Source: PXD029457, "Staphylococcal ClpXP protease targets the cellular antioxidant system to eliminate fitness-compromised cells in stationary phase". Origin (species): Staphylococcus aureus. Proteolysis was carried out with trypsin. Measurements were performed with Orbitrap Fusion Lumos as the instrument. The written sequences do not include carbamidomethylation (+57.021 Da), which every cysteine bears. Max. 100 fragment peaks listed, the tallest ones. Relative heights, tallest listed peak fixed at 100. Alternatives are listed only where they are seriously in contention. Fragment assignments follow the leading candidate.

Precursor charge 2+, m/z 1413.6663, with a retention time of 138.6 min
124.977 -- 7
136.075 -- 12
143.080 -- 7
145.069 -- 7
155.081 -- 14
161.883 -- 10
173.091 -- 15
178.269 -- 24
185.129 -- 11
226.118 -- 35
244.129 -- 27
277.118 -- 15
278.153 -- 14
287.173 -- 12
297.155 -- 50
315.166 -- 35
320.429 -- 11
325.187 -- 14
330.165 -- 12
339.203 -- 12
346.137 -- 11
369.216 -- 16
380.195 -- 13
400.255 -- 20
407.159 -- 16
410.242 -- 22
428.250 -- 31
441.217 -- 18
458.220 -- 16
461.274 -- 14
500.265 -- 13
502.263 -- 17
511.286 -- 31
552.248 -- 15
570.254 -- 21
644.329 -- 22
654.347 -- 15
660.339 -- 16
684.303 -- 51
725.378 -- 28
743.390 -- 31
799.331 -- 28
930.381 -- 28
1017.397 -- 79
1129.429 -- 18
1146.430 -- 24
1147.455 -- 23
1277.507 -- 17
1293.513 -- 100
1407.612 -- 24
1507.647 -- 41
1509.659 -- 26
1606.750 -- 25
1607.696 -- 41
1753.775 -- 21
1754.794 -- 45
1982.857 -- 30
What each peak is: immonium Y (136.075), b2 (143.080), internal-AT-H2O (155.081), internal-AT (173.091), internal-AL (185.129), b3-H2O (226.118), b3 (244.129), internal-FE (277.118), y2 (278.153), a4 (287.173), b4-H2O (297.155), b4 (315.166), internal-LTD (330.165), a5 (400.255), internal-NEY (407.159), b5-H2O (410.242), b5 (428.250), y3 (441.217), internal-FVTI (461.274), b6-H2O (511.286), y4-H2O (552.248), y4 (570.254), b7 (644.329), y5 (684.303), b8-H2O (725.378), b8 (743.390), y6 (799.331), y7 (930.381), y8 (1017.397), y9-NH3 (1129.429), y9 (1146.430), y10 (1293.513), y12 (1507.647), y14 (1753.775), y16 (1982.857)
Candidate: AATALTDVTTQFVTIFESMDNEYMK
Match probability: 0.99
PTMs: none | Chemical formula: C124H192N28O43S2 | Precursor error: +1.4 ppm | Intensity explained: 70% | Backbone bonds with an ion: 18 of 24 | Neutral mass: 2825.318 Da | Residues the ladder does not order: T6-D7, T10-Q11, F12-V13, T14-I15, M24-K25